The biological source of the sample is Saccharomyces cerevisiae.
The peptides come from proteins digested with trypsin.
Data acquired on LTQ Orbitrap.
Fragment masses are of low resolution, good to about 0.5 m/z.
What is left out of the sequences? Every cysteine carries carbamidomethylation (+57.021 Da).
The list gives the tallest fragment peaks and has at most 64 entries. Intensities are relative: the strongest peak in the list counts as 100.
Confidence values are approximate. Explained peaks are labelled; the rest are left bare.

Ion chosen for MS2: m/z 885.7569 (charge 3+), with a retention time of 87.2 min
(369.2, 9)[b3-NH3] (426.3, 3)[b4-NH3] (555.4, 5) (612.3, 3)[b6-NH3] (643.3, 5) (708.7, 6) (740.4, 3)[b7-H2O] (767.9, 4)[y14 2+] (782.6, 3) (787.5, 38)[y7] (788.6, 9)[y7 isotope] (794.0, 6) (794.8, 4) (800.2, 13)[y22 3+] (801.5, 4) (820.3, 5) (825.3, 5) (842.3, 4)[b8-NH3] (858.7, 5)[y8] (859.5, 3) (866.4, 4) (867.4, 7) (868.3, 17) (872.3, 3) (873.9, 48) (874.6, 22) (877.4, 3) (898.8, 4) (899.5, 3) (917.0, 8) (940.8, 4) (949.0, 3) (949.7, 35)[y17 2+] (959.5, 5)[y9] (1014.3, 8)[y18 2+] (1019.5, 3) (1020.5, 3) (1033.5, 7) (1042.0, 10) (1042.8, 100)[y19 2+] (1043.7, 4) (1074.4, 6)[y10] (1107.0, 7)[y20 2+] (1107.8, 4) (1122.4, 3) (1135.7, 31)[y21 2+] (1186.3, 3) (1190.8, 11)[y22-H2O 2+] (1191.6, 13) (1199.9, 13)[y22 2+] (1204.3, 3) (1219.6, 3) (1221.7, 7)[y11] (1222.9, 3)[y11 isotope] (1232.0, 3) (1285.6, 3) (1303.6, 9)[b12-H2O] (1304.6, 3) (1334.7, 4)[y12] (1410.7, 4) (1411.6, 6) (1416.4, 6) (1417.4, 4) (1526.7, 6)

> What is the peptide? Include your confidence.
  QEQGEGETFDTVIFDTAPTGHTLR(+6.02)	almost certain

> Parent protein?
ATPase GET3 (GET3, Q12154), residues 152 to 175.

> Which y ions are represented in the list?
y7, y8, y9, y10, y11, y12, y14, y17, y18, y19, y20, y21 and y22.

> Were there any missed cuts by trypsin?
Zero missed sites.